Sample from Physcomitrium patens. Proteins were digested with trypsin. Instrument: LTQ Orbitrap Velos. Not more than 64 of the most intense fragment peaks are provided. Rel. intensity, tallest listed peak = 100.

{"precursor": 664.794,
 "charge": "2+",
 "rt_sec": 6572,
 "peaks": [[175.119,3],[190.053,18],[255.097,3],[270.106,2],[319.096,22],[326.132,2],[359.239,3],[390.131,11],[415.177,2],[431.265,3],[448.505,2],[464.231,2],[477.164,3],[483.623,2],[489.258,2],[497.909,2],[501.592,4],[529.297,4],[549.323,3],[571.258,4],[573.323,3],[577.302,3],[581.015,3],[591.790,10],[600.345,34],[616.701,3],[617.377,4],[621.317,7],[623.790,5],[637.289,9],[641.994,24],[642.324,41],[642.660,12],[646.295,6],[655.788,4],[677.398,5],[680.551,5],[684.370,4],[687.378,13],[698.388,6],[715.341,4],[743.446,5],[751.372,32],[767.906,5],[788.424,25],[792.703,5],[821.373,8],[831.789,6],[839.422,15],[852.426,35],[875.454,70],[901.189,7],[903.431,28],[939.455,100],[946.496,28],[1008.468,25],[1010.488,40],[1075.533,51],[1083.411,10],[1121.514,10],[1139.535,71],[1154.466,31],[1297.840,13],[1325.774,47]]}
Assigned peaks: 175.119 = y1, 359.239 = y3, 751.372 = y7, 852.426 = y8, 939.455 = y9, 1010.488 = y10, 1139.535 = y11, 190.053 = b1, 319.096 = b2, 390.131 = b3, 477.164 = b4, 1154.466 = b11, 600.345 = y6-CH4SO, 687.378 = y7-CH4SO, 788.424 = y8-CH4SO, 875.454 = y9-CH4SO, 946.496 = y10-CH4SO, 1075.533 = y11-CH4SO, 1121.514 = y11-H2O, 255.097 = b2-CH4SO, 326.132 = b3-CH4SO, 655.788 = precursor-H2O(2+)
Peptide matches:
- (+42.01)-M(+15.99)EASTSSAM(+15.99)IAR (confidence 99%)
Mods: acetylation on the N-terminus, oxidation on M1 and oxidation on M9 | Theoretical neutral mass: 1327.5748 Da | Precursor neutral mass: 1327.573 Da | Order not fixed by the main ion series: S6-M9, I10-A11